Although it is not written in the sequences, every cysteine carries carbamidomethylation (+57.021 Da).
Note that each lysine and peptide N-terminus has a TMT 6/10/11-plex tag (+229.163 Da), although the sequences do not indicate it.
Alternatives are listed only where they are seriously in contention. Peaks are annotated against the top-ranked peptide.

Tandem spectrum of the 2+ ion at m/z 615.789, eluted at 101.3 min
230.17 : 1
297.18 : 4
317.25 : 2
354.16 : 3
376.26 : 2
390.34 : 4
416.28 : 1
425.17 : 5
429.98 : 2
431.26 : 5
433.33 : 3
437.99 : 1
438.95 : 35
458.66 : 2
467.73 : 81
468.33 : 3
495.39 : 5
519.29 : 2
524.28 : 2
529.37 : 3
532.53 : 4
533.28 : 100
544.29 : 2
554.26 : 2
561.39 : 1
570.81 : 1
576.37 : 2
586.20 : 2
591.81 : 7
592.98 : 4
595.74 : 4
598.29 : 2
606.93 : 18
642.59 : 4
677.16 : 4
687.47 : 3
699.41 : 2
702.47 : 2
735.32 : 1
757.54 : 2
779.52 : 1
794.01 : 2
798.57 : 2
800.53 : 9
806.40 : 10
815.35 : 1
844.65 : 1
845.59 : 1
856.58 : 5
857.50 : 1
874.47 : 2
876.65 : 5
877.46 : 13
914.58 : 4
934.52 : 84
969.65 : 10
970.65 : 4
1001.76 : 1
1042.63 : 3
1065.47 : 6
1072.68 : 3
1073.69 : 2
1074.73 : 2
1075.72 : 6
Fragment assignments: {"y2 +MF": 297.18, "y3 +G": 354.16, "y4 +A": 425.17, "b5": 806.40, "b6 +A": 877.46, "b7 +G": 934.52, "b8 +M": 1065.47, "prec-18^2": 606.93}
Putative peptide: SVCTEAGMF - very strong, 99%
Share of listed intensity explained: 28%
Cleavages seen: 4 of 8
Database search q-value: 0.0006
Taxon: Homo sapiens

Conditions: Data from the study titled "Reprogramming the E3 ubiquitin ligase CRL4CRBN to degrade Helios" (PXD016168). Source species: Homo sapiens. Sample details: run type: fraction series; strain: Jurkat; material: cells; health: T-cell acute lymphoblastic leukemia cell line; time: 4 hours; tmt channels: vehicle (DMSO) x3, ALV1 1 µM, ALV2 1 µM; fraction: 7. Protease for the digest: trypsin. Spectra were recorded on Orbitrap Fusion Lumos using CID fragmentation. Expect fragment mass errors of up to 0.5 m/z.